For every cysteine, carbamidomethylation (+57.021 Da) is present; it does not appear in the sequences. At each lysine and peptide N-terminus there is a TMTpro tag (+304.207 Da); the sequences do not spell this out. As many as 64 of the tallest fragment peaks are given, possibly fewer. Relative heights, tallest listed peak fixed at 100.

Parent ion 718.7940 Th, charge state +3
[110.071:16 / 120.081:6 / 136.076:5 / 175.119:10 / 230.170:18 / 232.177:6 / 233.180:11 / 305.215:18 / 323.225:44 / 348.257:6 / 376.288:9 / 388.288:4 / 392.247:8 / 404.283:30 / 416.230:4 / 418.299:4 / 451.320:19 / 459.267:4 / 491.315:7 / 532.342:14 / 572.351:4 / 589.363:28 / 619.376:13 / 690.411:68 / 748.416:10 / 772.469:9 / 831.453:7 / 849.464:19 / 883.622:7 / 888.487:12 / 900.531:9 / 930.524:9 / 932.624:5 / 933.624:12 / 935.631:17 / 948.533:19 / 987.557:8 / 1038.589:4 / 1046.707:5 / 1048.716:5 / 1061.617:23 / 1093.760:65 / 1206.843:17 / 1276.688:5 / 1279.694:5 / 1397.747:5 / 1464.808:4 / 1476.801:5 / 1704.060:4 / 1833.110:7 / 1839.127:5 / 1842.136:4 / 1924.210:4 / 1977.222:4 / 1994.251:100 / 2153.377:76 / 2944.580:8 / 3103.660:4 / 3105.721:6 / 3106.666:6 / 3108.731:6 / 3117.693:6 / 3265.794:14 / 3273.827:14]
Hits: {"SVQETVLPIKK": "99%"}
Calculated monoisotopic mass: 2153.3605 Da | Precursor mass error: -0.2 ppm | Matched intensity: 27% | Bond coverage: 9 of 10 | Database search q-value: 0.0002 | Precursor neutral mass: 2153.360 Da | Order not shown by the fragments: P8-I9
Assignments:
  305.215 intact tag
  392.247 b1
  451.320 y1
  491.315 b2
  619.376 b3
  748.416 b4
  831.453 b5-18
  849.464 b5
  883.622 y2
  930.524 b6-18
  948.533 b6
  1061.617 b7
  1093.760 y4
  1206.843 y5
  1704.060 b10

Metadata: The sample under study is from Rattus norvegicus. Sample conditions: material: hippocampus; time: aged (70 weeks old at start); tmt mix: ethanol gavage and water gavage rats; fraction: 14. Proteins were cut into peptides with trypsin. MS used: Q Exactive HF.